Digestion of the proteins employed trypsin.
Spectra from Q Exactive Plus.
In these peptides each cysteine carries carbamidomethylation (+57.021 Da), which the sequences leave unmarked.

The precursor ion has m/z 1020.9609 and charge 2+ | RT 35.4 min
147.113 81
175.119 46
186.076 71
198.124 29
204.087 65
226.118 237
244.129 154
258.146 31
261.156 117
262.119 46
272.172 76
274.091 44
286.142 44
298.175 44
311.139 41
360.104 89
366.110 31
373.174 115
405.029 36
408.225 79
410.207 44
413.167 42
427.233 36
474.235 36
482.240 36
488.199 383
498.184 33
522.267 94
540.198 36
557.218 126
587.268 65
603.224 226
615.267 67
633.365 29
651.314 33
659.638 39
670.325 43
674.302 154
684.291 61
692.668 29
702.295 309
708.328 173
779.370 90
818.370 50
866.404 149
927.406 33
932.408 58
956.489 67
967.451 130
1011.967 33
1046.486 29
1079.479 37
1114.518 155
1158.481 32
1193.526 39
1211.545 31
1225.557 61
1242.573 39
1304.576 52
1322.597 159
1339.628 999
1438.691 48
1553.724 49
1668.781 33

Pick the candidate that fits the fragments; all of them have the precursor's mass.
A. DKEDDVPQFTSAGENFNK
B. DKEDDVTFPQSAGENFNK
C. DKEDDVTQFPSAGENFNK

It is A, DKEDDVPQFTSAGENFNK. The b and y ions that match come to 21 for A, 18 for B and 18 for C.

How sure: 99%
Fragment ions:
147.113 y1+
261.156 y2+
408.225 y3+
522.267 y4+
651.314 y5+
708.328 y6+
779.370 y7+
866.404 y8+
967.451 y9+
1114.518 y10+
1242.573 y11+
1339.628 y12+
670.325 y12++
1438.691 y13+
1553.724 y14+
244.129 b2+
373.174 b3+
488.199 b4+
603.224 b5+
702.295 b6+
927.406 b8+
1225.557 y11-NH3+
1322.597 y12-NH3+
226.118 b2-H2O+
684.291 b6-H2O+
674.302 a6+
1011.967 parent-H2O++
258.146 internal KE
262.119 internal NF
360.104 internal EDD
474.235 internal PQFT